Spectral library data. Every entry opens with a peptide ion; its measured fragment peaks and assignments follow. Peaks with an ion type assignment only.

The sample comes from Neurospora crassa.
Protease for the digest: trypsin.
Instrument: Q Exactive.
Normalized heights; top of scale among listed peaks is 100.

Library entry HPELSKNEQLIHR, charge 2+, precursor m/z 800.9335
101.0710 / 15 "imm Q"
110.0720 / 63 "imm H"
175.1200 / 50 "y1"
235.1200 / 95 "b2"
295.1540 / 7 "y2-NH3"
312.1800 / 20 "y2"
346.1520 / 100 "b3-H2O"
425.2600 / 13 "y3"
538.3480 / 9 "y4"
619.3580 / 9 "y10++"
666.4050 / 18 "y5"
732.4020 / 44 "y12++"
791.9290 / 95 "precursor-H2O++"
795.4490 / 11 "y6"
909.4920 / 31 "y7"
1037.5950 / 15 "y8"
1124.6210 / 32 "y9"
1237.7030 / 56 "y10"
1366.7531 / 28 "y11"
1463.8000 / 18 "y12"
Probability correct: 0.99

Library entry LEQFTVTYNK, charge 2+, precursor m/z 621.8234
101.0720 / 57 "imm Q"
102.0560 / 23 "imm E"
120.0810 / 52 "imm F"
129.1030 / 99 "y1-H2O"
130.0860 / 17 "y1-NH3"
136.0760 / 44 "imm Y"
147.1130 / 26 "y1"
215.1400 / 100 "a2"
243.1330 / 42 "b2"
244.1310 / 16 "y2-NH3"
261.1560 / 61 "y2"
371.1910 / 12 "b3"
424.2190 / 28 "y3"
525.2680 / 57 "y4"
624.3320 / 16 "y5"
725.3860 / 36 "y6"
872.4450 / 17 "y7"
Probability correct: 0.99

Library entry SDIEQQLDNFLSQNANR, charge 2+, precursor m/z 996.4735
101.0720 / 24 "imm Q"
120.0810 / 100 "imm F"
175.1200 / 42 "y1"
201.1240 / 19 "internal-LS"
215.1390 / 23 "internal-IE-CO"
216.0990 / 12 "internal-SQ"
230.1140 / 20 "internal-EQ-CO"
240.0980 / 49 "internal-EQ-H2O"
243.1350 / 31 "internal-IE"
257.1250 / 18 "internal-QQ"
258.1070 / 20 "internal-EQ"
289.1620 / 19 "y2"
316.1520 / 32 "b3"
360.1990 / 25 "y3"
445.1920 / 23 "b4"
474.2440 / 36 "y4"
573.2550 / 16 "b5"
602.3020 / 24 "y5"
672.3070 / 11 "y6-NH3"
689.3340 / 91 "y6"
802.4200 / 49 "y7"
949.4880 / 27 "y8"
1063.5310 / 42 "y9"
1178.5570 / 51 "y10"
1291.6350 / 31 "y11"
1419.6820 / 16 "y12"
Probability correct: 0.98

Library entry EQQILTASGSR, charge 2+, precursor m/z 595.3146
101.0720 / 26 "imm Q"
102.0560 / 18 "a1"
112.0870 / 6 "imm R-NH3"
158.0920 / 4 "y1-NH3"
175.1200 / 24 "y1"
230.1140 / 4 "a2"
240.0990 / 57 "b2-H2O"
241.0810 / 9 "b2-NH3"
245.1250 / 4 "y2-NH3"
257.1260 / 10 "internal-QQ"
258.1090 / 13 "b2"
319.1740 / 5 "y3"
368.1570 / 69 "b3-H2O"
386.1680 / 6 "b3"
406.2040 / 13 "y4"
477.2440 / 29 "y5"
578.2910 / 72 "y6"
673.3620 / 10 "y7-H2O"
691.3760 / 100 "y7"
804.4600 / 40 "y8"
932.5150 / 31 "y9"
Probability correct: 0.99